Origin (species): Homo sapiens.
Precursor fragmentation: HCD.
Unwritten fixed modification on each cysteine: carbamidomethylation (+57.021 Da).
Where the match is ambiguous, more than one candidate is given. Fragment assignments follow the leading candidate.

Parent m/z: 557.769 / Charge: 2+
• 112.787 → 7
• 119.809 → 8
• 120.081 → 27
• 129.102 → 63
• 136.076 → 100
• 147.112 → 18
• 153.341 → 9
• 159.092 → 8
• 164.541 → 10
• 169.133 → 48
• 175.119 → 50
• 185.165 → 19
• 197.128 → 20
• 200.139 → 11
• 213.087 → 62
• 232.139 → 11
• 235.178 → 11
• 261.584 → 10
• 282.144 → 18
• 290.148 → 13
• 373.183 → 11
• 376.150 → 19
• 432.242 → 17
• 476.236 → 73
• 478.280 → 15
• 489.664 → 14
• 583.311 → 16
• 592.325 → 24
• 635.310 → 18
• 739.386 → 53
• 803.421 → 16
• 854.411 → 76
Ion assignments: 175.12 -> y1 +R | 232.14 -> y2 +G | 478.28 -> y4 +FV | 592.33 -> y5 +N | 739.39 -> y6 +F | 854.41 -> y7 +D | 476.24 -> y8 2+ +P | 376.15 -> b3 +YPD | 213.09 -> internal-PD | 120.08 -> Imm-F | 136.08 -> Imm-Y
Proposed peptide: YPDFNFVGR
Reliability: high, 99%
Matched intensity: 58% | Source protein: KH domain-containing RNA-binding protein QKI (QKI, Q96PU8) | Location: 93-101 | Observed mass: 1113.523 Da | Order taken from the database: F6-V7